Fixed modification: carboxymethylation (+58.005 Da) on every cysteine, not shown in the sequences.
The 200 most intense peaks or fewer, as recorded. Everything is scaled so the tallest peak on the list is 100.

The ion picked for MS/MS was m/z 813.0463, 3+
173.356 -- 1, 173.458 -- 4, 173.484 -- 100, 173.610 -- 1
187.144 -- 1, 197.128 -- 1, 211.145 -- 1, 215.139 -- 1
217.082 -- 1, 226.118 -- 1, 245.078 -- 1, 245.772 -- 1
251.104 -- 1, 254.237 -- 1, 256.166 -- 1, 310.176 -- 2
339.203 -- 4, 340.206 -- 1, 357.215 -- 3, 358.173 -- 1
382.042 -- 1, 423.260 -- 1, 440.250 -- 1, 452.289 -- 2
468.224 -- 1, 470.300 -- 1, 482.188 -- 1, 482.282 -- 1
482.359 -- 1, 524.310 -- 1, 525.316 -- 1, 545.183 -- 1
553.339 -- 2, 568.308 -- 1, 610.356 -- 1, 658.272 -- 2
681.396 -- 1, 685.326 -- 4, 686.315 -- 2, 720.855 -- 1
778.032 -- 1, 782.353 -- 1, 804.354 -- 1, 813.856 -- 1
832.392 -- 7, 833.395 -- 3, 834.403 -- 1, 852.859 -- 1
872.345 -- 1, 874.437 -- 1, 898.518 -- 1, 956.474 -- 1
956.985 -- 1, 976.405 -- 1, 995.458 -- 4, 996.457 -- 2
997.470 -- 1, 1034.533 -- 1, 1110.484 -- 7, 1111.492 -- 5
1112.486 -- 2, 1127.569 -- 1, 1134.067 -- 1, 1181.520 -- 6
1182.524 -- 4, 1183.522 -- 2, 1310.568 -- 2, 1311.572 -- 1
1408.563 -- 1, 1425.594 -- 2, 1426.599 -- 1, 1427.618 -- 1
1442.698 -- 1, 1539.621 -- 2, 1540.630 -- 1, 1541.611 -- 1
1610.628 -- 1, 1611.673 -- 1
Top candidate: AALTITGAQANDEADYFCTLYK
Conf.: 99%
PTMs: only the fixed ones
Theoretical neutral mass: 2436.1155 Da
Explained intensity: 36%
Backbone bonds with an ion: 14 of 21
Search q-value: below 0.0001
Precursor neutral mass: 2436.117 Da
Residues the ladder does not order: A1-L3, T6-A10, Y21-K22
Assignments: {"832.392": "y6", "1110.484": "y8", "1181.520": "y9", "1111.492": "y8 13C", "339.203": "b4-H2O", "995.458": "y7", "685.326": "y5", "1182.524": "y9 13C", "833.395": "y6 13C", "357.215": "b4", "452.289": "b5-H2O", "996.457": "y7 13C", "310.176": "y2", "1112.486": "y8 13C2", "1310.568": "y10", "1183.522": "y9 13C2", "553.339": "b6-H2O", "1425.594": "y11", "1539.621": "y12", "256.166": "b3", "1311.572": "y10 13C", "1426.599": "y11 13C", "524.310": "y4", "834.403": "y6 13C2", "470.300": "b5", "1540.630": "y12 13C", "1127.569": "b12", "681.396": "b8-H2O", "525.316": "y4 13C", "340.206": "b4-H2O 13C", "1408.563": "y11-NH3", "423.260": "y3", "610.356": "b7-H2O", "358.173": "int. TGAQ"}

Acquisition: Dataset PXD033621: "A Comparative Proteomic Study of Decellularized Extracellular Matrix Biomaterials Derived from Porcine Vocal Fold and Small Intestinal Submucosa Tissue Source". The sample analysed here came from Sus scrofa. Recorded for this sample: material: vocal fold; treatment: native (not decellularized). Proteins were proteolysed with trypsin. Instrument | Orbitrap Fusion.